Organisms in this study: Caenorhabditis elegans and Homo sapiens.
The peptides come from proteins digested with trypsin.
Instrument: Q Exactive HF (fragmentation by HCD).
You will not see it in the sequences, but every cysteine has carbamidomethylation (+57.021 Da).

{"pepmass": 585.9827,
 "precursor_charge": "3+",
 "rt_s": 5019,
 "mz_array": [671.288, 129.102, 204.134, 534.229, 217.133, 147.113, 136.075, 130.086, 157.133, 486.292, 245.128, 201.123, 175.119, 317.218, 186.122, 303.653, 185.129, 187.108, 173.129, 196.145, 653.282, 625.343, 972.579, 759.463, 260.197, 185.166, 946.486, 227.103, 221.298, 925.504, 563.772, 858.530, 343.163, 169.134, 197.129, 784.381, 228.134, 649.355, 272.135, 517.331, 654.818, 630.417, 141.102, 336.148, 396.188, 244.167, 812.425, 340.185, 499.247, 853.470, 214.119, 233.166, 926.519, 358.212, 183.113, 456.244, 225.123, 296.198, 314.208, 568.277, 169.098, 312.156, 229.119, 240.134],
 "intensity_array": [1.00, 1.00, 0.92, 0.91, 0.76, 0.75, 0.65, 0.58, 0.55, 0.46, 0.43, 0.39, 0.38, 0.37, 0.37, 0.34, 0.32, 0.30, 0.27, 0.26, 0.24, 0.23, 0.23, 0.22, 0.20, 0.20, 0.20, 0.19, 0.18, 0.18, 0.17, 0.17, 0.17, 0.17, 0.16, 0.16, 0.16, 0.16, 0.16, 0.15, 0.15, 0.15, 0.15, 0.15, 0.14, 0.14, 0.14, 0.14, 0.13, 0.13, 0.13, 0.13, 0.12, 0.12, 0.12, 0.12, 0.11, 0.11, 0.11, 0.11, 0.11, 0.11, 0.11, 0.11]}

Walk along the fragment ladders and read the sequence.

With a charge of 3+, the precursor at m/z 585.9827 amounts to 1754.926 Da as a neutral molecule.

Take water plus a proton (19.018) as the start and read the y series from the C-terminus:
y1 147.113: +128.095 = K
y2 204.134: +57.021 = G
y3 317.218: +113.084 = L/I
y5 517.331: +200.113 = a gap (could be L/I + S, or T + V, in either order)
y6 630.417: +113.086 = L/I
y7 759.463: +129.046 = E
y8 858.530: +99.067 = V
y9 972.579: +114.049 = N
Spacing between the final y ion and MH+: 783.35 = a stretch that the mass alone does not identify

Reading from the N-terminal end, the b series starts at a proton (1.007):
b2 272.135: +271.128 = a gap (could be D + R, in either order)
b4 534.229: +262.094 = a gap (could be D + F, or M + M, in either order)
b5 671.288: +137.059 = H
b6 784.381: +113.093 = L/I

Partial sequence: [gap 271.128][gap 262.094]HLNVEL[gap 200.113]LGK. L is written for L/I.

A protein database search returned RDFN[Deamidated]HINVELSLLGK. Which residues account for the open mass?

- RD: calculated 271.128, observed 271.128
- FN[Deamidated]: calculated 262.095, observed 262.094
- SL: calculated 200.116, observed 200.113
Calculated mass 1754.932 Da; observed 1754.926 Da.

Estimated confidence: firm
What each peak is: 129.102 is y1-H2O, 130.086 is y1-NH3, 147.113 is y1, 186.122 is y2-H2O, 187.108 is y2-NH3, 204.134 is y2, 272.135 is b2, 296.198 is LSL-H2O internal, 314.208 is LSL internal, 317.218 is y3, 336.148 is b5²⁺, 343.163 is NVE internal, 456.244 is INVE internal, 499.247 is b8²⁺, 517.331 is y5, 534.229 is b4, 563.772 is b9²⁺, 630.417 is y6, 653.282 is b5-H2O, 654.818 is b11-H2O²⁺, 671.288 is b5, 759.463 is y7, 784.381 is b6, 858.530 is y8, 972.579 is y9